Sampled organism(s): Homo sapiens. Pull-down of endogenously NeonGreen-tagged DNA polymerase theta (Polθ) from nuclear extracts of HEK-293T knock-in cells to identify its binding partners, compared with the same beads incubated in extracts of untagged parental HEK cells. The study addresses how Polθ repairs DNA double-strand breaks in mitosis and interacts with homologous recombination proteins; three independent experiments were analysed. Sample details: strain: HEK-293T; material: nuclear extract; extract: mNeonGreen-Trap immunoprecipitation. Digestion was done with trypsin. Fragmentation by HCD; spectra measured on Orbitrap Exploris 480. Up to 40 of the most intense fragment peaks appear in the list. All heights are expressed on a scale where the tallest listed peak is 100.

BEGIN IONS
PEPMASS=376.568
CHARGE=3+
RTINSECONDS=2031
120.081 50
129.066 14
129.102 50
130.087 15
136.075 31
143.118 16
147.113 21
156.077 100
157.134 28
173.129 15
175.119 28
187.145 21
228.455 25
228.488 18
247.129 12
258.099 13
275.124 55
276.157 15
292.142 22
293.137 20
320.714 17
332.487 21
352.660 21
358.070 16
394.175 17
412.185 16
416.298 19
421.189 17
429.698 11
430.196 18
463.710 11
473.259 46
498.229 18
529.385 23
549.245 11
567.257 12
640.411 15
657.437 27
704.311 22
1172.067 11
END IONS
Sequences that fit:
1) QQTIQLLRK 90%
Formula: C49H90N16O14
Calculated mass: 1126.6822 Da
Explained intensity: 20%
Cleavages seen: 4 of 8
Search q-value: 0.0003
Protein: DEP domain-containing protein 1A (DEPDC1, Q5TB30)
Protein positions: 70-78
Protein's organism: Homo sapiens
Precursor neutral mass: 1126.682 Da
Order not fixed by the main ion series: Q1-I4, L7-R8
Matched peaks:
129.10	y1-H2O
657.44	y5
529.39	y4
147.11	y1
416.30	y3
320.71	y5-NH3^2
640.41	y5-NH3
130.09	y1-NH3